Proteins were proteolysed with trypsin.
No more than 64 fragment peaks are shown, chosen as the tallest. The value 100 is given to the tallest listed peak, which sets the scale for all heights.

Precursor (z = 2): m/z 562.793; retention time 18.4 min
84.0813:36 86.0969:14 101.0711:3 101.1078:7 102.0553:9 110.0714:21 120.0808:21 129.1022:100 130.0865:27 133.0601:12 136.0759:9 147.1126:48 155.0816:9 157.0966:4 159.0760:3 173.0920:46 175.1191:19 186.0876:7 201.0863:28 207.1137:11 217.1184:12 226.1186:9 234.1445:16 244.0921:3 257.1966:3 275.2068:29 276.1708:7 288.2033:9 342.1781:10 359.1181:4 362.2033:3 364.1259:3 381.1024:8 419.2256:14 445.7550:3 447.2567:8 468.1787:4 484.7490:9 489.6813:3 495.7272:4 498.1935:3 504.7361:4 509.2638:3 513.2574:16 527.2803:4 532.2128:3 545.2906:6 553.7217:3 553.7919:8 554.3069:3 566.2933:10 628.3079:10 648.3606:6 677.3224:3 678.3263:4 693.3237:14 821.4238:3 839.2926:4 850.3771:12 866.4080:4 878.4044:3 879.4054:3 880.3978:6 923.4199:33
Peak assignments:
147.11: y1 +K
275.21: y2 +K
447.26: y4 +GD
693.32: y6 +MD
821.42: y7 +K
484.75: y8^2 +F
513.26: y9^2 +G
157.10: b2 +VG
678.33: b6
850.38: b8 +GD
130.09: y1-17
257.20: y2-18
545.29: b5-18
129.10: a2
276.17: a3
553.79: precursor-18^2
84.08: imm. K-17
101.11: imm. K
120.08: imm. F
What it could be:
* VGFKMDGDKK 99%
Modifications: none; Intensity explained: 47%; Bonds covered: 7 of 9; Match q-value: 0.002; Neutral mass: 1123.571 Da; Order not fixed by the main ion series: M5-D6, G7-D8